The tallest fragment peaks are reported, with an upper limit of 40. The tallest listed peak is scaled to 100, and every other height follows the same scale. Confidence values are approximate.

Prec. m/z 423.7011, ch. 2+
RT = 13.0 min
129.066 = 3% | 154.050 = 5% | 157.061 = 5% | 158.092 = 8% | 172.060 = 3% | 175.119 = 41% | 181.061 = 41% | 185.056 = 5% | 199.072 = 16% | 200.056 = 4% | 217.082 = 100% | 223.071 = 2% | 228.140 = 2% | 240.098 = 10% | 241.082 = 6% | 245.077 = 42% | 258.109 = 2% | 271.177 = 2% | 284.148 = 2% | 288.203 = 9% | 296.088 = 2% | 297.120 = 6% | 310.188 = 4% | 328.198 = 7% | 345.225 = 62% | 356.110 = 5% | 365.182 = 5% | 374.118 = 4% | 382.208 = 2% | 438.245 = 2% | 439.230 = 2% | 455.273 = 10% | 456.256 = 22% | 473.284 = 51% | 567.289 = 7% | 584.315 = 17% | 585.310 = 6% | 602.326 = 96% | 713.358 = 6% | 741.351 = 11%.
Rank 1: DEEQGLR, probability 0.99
Elemental formula: C33H55N11O15 | Theoretical neutral mass: 845.3879 Da | Error: -0.3 ppm | Explained intensity: 78% | Backbone bonds with an ion: 5 of 6 | Neutral mass: 845.388 Da | Order not shown by the fragments: D1-E2
Interpreted peaks: {"a2": 217.082, "y5": 602.326, "y3": 345.225, "y4": 473.284, "b2": 245.077, "y1": 175.119, "y4-NH3": 456.256, "y5-H2O": 584.315, "int EQ-H2O": 240.098, "y4-H2O": 455.273, "y2": 288.203, "y1-NH3": 158.092, "y3-NH3": 328.198, "y6-H2O": 713.358, "b3-H2O": 356.110, "b3": 374.118, "int EQ": 258.109, "y2-NH3": 271.177}

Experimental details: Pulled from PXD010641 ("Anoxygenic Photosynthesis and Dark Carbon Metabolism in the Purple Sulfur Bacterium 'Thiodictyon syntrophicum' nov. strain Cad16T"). Biological source: Candidatus Thiodictyon syntrophicum str. Cad16. Sample conditions: strain: Cad16T; genome: GCA_002813775.1; material: cells from in situ dialysis bag culture; medium: autotrophic Pfennig's medium II; setting: Lake Cadagno chemocline, in situ. Protease for the digest: trypsin. Precursors were fragmented using HCD; instrument: Q Exactive.